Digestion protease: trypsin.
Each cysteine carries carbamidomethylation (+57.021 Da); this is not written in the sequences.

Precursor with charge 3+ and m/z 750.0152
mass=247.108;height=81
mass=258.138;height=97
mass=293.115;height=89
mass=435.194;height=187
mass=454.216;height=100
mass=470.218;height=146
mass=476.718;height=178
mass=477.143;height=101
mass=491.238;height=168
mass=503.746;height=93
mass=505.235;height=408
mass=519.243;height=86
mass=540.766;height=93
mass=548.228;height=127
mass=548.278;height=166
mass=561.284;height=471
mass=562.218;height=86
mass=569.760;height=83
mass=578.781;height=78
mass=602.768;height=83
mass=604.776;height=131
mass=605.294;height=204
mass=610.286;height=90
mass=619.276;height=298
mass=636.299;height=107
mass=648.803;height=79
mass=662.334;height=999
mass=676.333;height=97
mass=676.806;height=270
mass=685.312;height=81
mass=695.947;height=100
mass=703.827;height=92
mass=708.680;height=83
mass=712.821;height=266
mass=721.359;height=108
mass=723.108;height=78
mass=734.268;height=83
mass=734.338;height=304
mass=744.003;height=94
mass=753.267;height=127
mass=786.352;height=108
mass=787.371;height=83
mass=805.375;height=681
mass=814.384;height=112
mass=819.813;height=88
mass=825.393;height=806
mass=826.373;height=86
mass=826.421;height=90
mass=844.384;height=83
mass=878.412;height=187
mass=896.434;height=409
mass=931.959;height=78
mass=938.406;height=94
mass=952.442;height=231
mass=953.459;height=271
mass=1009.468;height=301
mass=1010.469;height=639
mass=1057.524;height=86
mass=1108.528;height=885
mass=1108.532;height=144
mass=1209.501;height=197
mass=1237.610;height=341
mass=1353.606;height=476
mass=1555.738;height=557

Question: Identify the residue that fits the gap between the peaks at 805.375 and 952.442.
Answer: The gap is 147.067, which matches phenylalanine (F), residue mass 147.068.

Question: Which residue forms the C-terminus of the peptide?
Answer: The residue is lysine (K).

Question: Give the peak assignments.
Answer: y5 at 561.284 | y6 at 662.334 | y7 at 825.393 | y8 at 896.434 | y12++ at 648.803 | b3 at 435.194 | b4 at 548.278 | b6 at 734.338 | b7 at 805.375 | b8 at 952.442 | b8++ at 476.718 | b9 at 1009.468 | b9++ at 505.235 | b10 at 1108.532 | b12++ at 676.806 | b15++ at 844.384 | y8-H2O at 878.412 | b7-H2O at 787.371 | b11-H2O++ at 610.286 | b13-NH3++ at 703.827 | precursor-H2O+++ at 744.003

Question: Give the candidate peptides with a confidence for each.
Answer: YRDIADAFGVEDAYTGDLEK (99%)

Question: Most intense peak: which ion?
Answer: Peak m/z 662.334 -> y6: the last 6 residues (TGDLEK), charge 1+.

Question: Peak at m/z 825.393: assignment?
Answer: m/z 825.393 corresponds to y7, i.e. the last 7 residues (YTGDLEK), charge 1+.